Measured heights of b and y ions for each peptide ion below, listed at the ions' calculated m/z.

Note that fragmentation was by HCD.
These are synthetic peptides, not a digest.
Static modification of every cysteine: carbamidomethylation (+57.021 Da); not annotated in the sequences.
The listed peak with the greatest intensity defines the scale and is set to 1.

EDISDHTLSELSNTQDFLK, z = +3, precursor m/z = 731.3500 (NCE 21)
	147.11, 0.36 [y1]
	245.08, 0.18 [b2]
	260.20, 0.15 [y2]
	358.16, 0.06 [b3]
	376.20, 0.06 [y6(2+)]
	407.27, 0.08 [y3]
	433.22, 0.07 [y7(2+)]
	476.74, 0.16 [y8(2+)]
	522.29, 0.13 [y4]
	533.28, 0.28 [y9(2+)]
	564.25, 0.37 [b10(2+)]
	597.80, 0.08 [y10(2+)]
	620.79, 0.38 [b11(2+)]
	641.32, 0.08 [y11(2+)]
	650.35, 0.29 [y5]
	664.30, 0.32 [b12(2+)]
	751.40, 0.37 [y6]
	771.85, 0.15 [b14(2+)]
	865.44, 0.57 [y7]
	893.39, 0.17 [b16(2+)]
	917.94, 0.18 [y16(2+)]
	952.47, 1.00 [y8]
	974.49, 0.15 [y17(2+)]
	1023.47, 0.11 [b18(2+)]
	1032.00, 0.06 [y18(2+)]
	1065.56, 0.15 [y9]
	1127.49, 0.45 [b10]
	1194.60, 0.08 [y10]
	1240.57, 0.18 [b11]
	1281.63, 0.05 [y11]

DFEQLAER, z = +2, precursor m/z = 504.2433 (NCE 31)
	175.12, 0.27 [y1]
	244.65, 0.02 [y4(2+)]
	263.10, 0.46 [b2]
	304.16, 0.20 [y2]
	308.67, 0.01 [y5(2+)]
	373.20, 0.01 [y6(2+)]
	375.20, 0.66 [y3]
	392.15, 0.13 [b3]
	446.73, 0.01 [y7(2+)]
	488.28, 0.68 [y4]
	520.20, 0.04 [b4]
	616.34, 0.78 [y5]
	633.29, 0.02 [b5]
	704.33, 0.01 [b6]
	745.38, 1.00 [y6]
	892.45, 0.01 [y7]

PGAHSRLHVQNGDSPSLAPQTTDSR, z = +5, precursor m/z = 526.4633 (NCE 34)
	155.08, 0.14 [b2]
	175.12, 0.16 [y1]
	226.12, 0.42 [b3]
	262.15, 0.73 [y2]
	290.14, 0.03 [y5(2+)]
	363.18, 0.04 [b4]
	377.18, 0.10 [y3]
	402.70, 0.95 [y7(2+)]
	418.89, 0.05 [b12(3+)]
	428.73, 0.14 [b8(2+)]
	438.21, 0.06 [y8(2+)]
	457.23, 0.21 [b13(3+)]
	478.23, 0.14 [y4]
	486.24, 0.32 [b14(3+)]
	494.76, 0.13 [y9(2+)]
	518.59, 0.05 [b15(3+)]
	542.29, 0.12 [b10(2+)]
	547.60, 0.05 [b16(3+)]
	579.27, 0.74 [y5]
	599.32, 0.16 [b11(2+)]
	606.31, 0.11 [b6]
	627.83, 0.09 [b12(2+)]
	685.34, 0.69 [b13(2+)]
	707.33, 0.31 [y6]
	728.86, 0.87 [b14(2+)]
	804.38, 1.00 [y7]
	820.90, 0.38 [b16(2+)]
	856.45, 0.11 [b8]
	875.42, 0.08 [y8]
	877.44, 0.06 [b17(2+)]

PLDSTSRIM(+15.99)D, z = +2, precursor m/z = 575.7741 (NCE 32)
	134.04, 0.03 [y1]
	211.14, 0.38 [b2]
	281.08, 0.05 [y2]
	326.17, 0.34 [b3]
	379.20, 0.02 [b7(2+)]
	394.16, 0.02 [y3]
	413.20, 0.08 [b4]
	435.74, 0.02 [b8(2+)]
	509.26, 0.09 [b9(2+)]
	514.25, 0.02 [b5]
	550.27, 0.02 [y4]
	637.30, 0.21 [y5]
	738.35, 0.18 [y6]
	757.38, 0.04 [b7]
	825.38, 0.41 [y7]
	870.47, 0.02 [b8]
	940.40, 1.00 [y8]
	1053.49, 0.43 [y9]

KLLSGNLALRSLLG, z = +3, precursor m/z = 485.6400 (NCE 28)
	189.12, 0.14 [y2]
	221.65, 0.01 [b4(2+)]
	242.19, 0.02 [b2]
	302.21, 0.01 [y3]
	307.19, 0.02 [b6(2+)]
	329.72, 0.01 [y6(2+)]
	355.27, 0.02 [b3]
	363.73, 0.05 [b7(2+)]
	365.23, 0.01 [y7(2+)]
	389.24, 0.01 [y4]
	399.25, 0.03 [b8(2+)]
	421.78, 0.01 [y8(2+)]
	499.32, 0.03 [b5]
	533.84, 0.04 [b10(2+)]
	545.34, 0.07 [y5]
	577.36, 0.23 [b11(2+)]
	613.37, 0.32 [b6]
	633.90, 1.00 [b12(2+)]
	658.42, 0.41 [y6]
	690.44, 0.21 [b13(2+)]
	726.45, 0.20 [b7]
	729.46, 0.22 [y7]
	797.49, 0.04 [b8]
	842.55, 0.01 [y8]

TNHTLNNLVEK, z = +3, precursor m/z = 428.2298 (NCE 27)
	147.11, 0.34 [y1]
	177.08, 0.01 [b3(2+)]
	188.12, 0.01 [y3(2+)]
	216.10, 0.02 [b2]
	227.61, 0.02 [b4(2+)]
	244.66, 0.05 [y4(2+)]
	276.16, 0.36 [y2]
	284.15, 0.03 [b5(2+)]
	301.68, 0.02 [y5(2+)]
	341.17, 0.08 [b6(2+)]
	353.16, 0.12 [b3]
	358.70, 0.01 [y6(2+)]
	375.22, 1.00 [y3]
	398.19, 0.14 [b7(2+)]
	454.20, 0.19 [b4]
	454.73, 0.04 [b8(2+)]
	488.31, 0.30 [y4]
	504.27, 0.01 [b9(2+)]
	534.30, 0.03 [y9(2+)]
	567.29, 0.13 [b5]
	568.79, 0.01 [b10(2+)]
	591.32, 0.06 [y10(2+)]
	602.35, 0.24 [y5]
	681.33, 0.16 [b6]
	716.39, 0.14 [y6]
	795.37, 0.29 [b7]
	829.48, 0.01 [y7]
	908.46, 0.03 [b8]
	930.53, 0.01 [y8]

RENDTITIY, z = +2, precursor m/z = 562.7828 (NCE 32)
	182.08, 0.74 [y1]
	258.11, 0.01 [b4(2+)]
	286.15, 0.01 [b2]
	295.17, 0.30 [y2]
	308.64, 0.15 [b5(2+)]
	365.18, 0.02 [b6(2+)]
	396.21, 0.02 [y3]
	400.19, 0.03 [b3]
	415.70, 0.37 [b7(2+)]
	472.25, 0.01 [b8(2+)]
	515.22, 0.42 [b4]
	616.27, 0.95 [b5]
	725.37, 0.01 [y6]
	729.35, 0.54 [b6]
	830.40, 1.00 [b7]
	943.48, 0.25 [b8]

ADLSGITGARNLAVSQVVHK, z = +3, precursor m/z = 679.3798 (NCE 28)
	147.11, 0.04 [y1]
	187.07, 0.14 [b2]
	284.17, 0.13 [y2]
	300.16, 0.18 [b3]
	349.20, 0.01 [y6(2+)]
	383.24, 0.06 [y3]
	387.19, 0.12 [b4]
	398.74, 0.04 [y7(2+)]
	434.26, 0.02 [y8(2+)]
	444.21, 0.09 [b5]
	482.31, 0.03 [y4]
	528.78, 0.04 [b11(2+)]
	557.29, 0.07 [b6]
	585.32, 0.05 [b12(2+)]
	610.37, 0.02 [y5]
	620.84, 0.03 [b13(2+)]
	625.87, 0.04 [y11(2+)]
	658.34, 0.04 [b7]
	661.39, 0.04 [y12(2+)]
	670.37, 0.03 [b14(2+)]
	689.90, 0.30 [y13(2+)]
	697.40, 0.16 [y6]
	740.42, 0.83 [y14(2+)]
	796.47, 0.17 [y7]
	796.97, 0.23 [y15(2+)]
	825.48, 0.79 [y16(2+)]
	867.50, 0.10 [y8]
	868.99, 1.00 [y17(2+)]
	925.53, 0.20 [y18(2+)]
	942.50, 0.02 [b10]
	945.51, 0.01 [b19(2+)]
	983.05, 0.06 [y19(2+)]
	1056.54, 0.02 [b11]
	1169.63, 0.01 [b12]
	1240.66, 0.02 [b13]

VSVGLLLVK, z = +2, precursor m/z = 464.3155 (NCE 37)
	147.11, 0.50 [y1]
	187.11, 0.98 [b2]
	246.18, 0.66 [y2]
	286.18, 0.01 [b3]
	343.20, 0.02 [b4]
	359.27, 0.70 [y3]
	371.27, 0.01 [y7(2+)]
	456.28, 0.02 [b5]
	472.35, 0.42 [y4]
	569.37, 0.03 [b6]
	585.43, 0.12 [y5]
	642.45, 1.00 [y6]
	682.45, 0.03 [b7]
	741.52, 0.41 [y7]
	828.56, 0.53 [y8]